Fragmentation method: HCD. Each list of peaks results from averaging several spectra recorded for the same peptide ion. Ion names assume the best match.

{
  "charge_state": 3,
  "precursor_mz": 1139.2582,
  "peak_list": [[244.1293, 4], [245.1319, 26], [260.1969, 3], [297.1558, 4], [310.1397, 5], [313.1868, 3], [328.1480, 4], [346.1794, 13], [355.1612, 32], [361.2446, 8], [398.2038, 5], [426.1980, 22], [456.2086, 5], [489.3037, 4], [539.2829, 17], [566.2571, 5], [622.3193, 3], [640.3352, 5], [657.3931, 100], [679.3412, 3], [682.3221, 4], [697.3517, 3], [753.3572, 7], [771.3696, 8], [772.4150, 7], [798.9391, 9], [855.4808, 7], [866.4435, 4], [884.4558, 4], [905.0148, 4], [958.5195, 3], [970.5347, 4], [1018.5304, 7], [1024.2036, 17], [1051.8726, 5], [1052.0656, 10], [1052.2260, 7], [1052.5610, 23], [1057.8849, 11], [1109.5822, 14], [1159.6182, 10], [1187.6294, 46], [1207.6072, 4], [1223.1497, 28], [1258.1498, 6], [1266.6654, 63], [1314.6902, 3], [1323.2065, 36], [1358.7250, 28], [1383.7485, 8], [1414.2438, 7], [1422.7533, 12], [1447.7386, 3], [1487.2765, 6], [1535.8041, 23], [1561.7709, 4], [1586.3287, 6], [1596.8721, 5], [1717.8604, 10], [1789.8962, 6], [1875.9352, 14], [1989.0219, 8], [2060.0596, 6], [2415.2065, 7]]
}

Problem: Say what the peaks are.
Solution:
ion	m/z
y2	260.20
y3	361.24
y4	489.30
y6	657.39
y7	772.42
y9	958.52
y11	1187.63
y13	1383.75
y15	1596.87
y15^2	798.94
y16^2	855.48
y17^2	905.01
y18^2	970.53
y19^2	1052.07
y20^2	1109.58
y23^2	1223.15
y24^2	1266.67
y25^2	1323.21
y26^2	1358.73
y27^2	1422.75
y28^2	1487.28
y29^2	1535.80
y29^3	1024.20
y30^2	1586.33
y30^3	1057.88
b2	245.13
b3	346.18
b7	771.37
b8	884.46
y24-17^2	1258.15
y25-17^2	1314.69
y27-17^2	1414.24
b6-18	682.32
b7-18	753.36
b8-18	866.44
internal PAQ	297.16
internal TPE-18	310.14
internal QAL	313.19
internal TPE	328.15
internal PEQ	355.16
internal PAQT	398.20
internal PEQA	426.20
internal TPEQ	456.21
internal PEQAL	539.28
y19^2+i	1052.56

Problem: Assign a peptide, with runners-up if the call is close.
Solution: IMTPEQALSAGVDYMVIGRPVTQSVDPAQTLK [confident]